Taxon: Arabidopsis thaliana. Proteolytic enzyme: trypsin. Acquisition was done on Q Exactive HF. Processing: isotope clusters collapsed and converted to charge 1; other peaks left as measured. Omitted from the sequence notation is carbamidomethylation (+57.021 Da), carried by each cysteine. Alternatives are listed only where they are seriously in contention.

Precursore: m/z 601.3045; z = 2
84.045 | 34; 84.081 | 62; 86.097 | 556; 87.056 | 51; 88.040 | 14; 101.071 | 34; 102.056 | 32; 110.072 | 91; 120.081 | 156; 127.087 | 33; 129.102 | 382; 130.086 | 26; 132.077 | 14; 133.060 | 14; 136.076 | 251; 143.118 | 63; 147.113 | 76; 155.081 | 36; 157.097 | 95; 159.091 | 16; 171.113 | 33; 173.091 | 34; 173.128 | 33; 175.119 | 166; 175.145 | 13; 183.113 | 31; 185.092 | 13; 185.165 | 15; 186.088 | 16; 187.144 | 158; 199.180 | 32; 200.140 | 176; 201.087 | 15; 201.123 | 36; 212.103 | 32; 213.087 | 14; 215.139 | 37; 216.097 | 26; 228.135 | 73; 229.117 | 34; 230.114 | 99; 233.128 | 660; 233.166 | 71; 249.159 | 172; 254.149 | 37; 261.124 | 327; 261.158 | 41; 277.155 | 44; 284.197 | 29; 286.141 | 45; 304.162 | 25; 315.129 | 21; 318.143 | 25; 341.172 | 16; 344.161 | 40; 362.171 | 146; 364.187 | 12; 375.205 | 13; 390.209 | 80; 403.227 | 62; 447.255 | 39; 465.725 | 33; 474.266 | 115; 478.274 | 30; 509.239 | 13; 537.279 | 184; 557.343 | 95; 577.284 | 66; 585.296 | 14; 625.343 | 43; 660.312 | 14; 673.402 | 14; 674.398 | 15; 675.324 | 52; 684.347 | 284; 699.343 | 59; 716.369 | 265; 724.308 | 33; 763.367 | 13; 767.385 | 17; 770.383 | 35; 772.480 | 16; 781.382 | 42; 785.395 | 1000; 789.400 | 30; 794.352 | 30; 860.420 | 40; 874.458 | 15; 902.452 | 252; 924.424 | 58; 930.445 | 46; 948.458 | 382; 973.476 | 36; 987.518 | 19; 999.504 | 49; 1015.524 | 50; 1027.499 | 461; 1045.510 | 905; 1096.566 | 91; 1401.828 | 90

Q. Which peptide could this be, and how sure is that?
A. GVPYTFFSQR - very high

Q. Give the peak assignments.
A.
y6 785.395
y8 1045.510
int. PY-28 233.128
a2 129.102
y7 948.458
int. PY 261.124
y5 684.347
Imm-Y 136.076
y4 537.279
y1 175.119
Imm-F 120.081
int. PYT 362.171
b2 157.097
y3 390.209
y7-18 930.445
int. PYT-18 344.161
b3 254.149
Imm-Q-17 84.045
Imm-Q 101.071
y7-18^2+ 465.725
int. SQ 216.097
y6-18 767.385
int. PYTF 509.239

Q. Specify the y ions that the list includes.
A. y1, y3, y4, y5, y6, y7 and y8.

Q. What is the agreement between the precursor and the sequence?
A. m/z (calc) = 601.3037; error = +1.4 ppm.

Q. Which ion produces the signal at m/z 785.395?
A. Ion y6 is the peak at m/z 785.395: the last 6 residues (TFFSQR), charge 1+.